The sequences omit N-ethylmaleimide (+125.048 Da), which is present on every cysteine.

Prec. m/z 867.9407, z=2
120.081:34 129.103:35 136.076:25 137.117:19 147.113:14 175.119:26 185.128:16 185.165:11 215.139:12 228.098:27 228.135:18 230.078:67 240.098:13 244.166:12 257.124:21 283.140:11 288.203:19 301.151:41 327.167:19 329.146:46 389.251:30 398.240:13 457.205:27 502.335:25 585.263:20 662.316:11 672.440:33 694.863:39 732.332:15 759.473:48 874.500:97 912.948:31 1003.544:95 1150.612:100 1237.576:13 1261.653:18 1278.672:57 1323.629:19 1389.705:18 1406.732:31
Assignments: {"y1": 175.12, "y2": 288.20, "y3": 389.25, "y4": 502.34, "y6": 672.44, "y7": 759.47, "y8": 874.50, "y9": 1003.54, "y10": 1150.61, "y11": 1278.67, "y12": 1406.73, "b3": 230.08, "b4": 329.15, "b5": 457.21, "b6": 585.26, "b7": 732.33, "y11-17": 1261.65, "y12-17": 1389.71, "y12-18^2": 694.86, "a4": 301.15, "int. LT": 215.14, "int. VQ": 228.14, "int. QQ": 257.12, "immonium F": 120.08}
ID: DGGVQQFEN(deam)SGLLTLR (firm)
PTMs: deamidation on N9; Monoisotopic mass: 1733.8584 Da; Neutral mass: 1733.867 Da

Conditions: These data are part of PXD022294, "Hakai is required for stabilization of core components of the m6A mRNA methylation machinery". The biological material was derived from Drosophila melanogaster. Experimental condition: strain: S2R+; material: cells; silac mix: Hakai knockdown (heavy) vs lacZ control knockdown (light), forward. Proteins were cut into peptides with trypsin. Acquisition: HCD on Q Exactive Plus.